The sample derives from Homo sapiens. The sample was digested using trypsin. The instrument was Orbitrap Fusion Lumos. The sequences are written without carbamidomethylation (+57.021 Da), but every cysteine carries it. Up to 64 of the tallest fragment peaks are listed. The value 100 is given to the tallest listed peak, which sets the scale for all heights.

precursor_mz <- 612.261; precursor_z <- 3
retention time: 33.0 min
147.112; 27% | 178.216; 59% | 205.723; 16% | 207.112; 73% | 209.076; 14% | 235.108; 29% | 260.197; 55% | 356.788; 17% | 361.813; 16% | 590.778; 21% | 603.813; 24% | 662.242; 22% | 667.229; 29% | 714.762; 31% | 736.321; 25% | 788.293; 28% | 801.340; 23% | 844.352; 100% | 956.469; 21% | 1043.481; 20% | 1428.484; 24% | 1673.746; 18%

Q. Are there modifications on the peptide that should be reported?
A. Modifications to report: none.

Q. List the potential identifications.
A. FSEMCHSSHDDLEIK (0.99)

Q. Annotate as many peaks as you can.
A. 147.112 y(1) | 260.197 y(2) | 956.469 y(8) | 1043.481 y(9) | 590.778 y(10)^2 | 736.321 y(12)^2 | 844.352 y(14)^2 | 235.108 b(2) | 667.229 b(11)^2 | 788.293 b(13)^2 | 714.762 b(12)-H2O^2 | 207.112 a(2)